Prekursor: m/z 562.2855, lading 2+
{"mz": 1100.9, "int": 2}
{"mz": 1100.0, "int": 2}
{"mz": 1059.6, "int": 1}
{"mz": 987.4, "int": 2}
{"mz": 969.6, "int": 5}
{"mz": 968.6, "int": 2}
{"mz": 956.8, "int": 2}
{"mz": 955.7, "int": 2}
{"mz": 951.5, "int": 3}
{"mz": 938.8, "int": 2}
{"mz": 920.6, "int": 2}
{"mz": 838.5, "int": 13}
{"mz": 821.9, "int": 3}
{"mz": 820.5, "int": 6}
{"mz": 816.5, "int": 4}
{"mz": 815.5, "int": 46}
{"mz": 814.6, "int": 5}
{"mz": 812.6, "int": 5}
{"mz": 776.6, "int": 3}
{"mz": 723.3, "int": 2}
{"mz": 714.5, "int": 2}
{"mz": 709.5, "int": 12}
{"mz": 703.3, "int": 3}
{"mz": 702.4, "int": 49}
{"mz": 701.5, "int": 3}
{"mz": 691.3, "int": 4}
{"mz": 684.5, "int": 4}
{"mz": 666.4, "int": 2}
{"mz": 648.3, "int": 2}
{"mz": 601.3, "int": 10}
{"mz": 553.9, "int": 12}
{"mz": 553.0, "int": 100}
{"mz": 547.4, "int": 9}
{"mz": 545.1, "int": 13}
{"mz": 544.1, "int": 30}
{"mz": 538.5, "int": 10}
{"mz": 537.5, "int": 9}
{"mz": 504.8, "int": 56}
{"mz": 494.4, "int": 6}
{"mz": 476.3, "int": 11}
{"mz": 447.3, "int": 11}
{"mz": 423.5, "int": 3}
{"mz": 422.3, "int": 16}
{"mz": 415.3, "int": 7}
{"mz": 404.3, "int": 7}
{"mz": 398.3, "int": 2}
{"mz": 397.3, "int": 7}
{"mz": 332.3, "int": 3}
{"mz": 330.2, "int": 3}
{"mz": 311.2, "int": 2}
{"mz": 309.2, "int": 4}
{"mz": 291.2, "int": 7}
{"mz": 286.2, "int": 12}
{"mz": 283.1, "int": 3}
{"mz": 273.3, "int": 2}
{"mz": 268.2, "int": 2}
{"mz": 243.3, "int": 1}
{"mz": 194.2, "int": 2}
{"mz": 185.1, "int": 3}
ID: DGK(+8.01)LTADEMK(+8.01) (99%)
Elemental formula: C33[13C]12H78N8[15N]4O18S | Theoretical neutral mass: 1122.5562 Da | Bond coverage: 7 of 9 | Measured neutral mass: 1122.556 Da
Peak labels:
286.2,y2
291.2,b3-H2O
309.2,b3
397.3,y3-H2O
404.3,b4-H2O
415.3,y3
422.3,b4
476.3,y8^2 or b9-H2O^2
504.8,y9^2
553.0,prec-H2O^2
601.3,y5
684.5,y6-H2O
702.4,y6
703.3,y6+i
709.5,b7
815.5,y7
816.5,y7+i
820.5,b8-H2O
838.5,b8
951.5,b9-H2O
969.6,b9

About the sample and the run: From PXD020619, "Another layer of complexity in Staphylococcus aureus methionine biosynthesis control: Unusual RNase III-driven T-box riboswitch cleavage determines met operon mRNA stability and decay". Organism(s): Staphylococcus aureus subsp. aureus str. Newman. Conditions of this sample: strain: Newman; material: cells; medium: chemically defined medium without methionine; treatment: methionine addition after methionine deprivation; dose: 10 mM methionine. Proteolysis was carried out with trypsin. Fragment masses are of low resolution, good to about 0.5 m/z.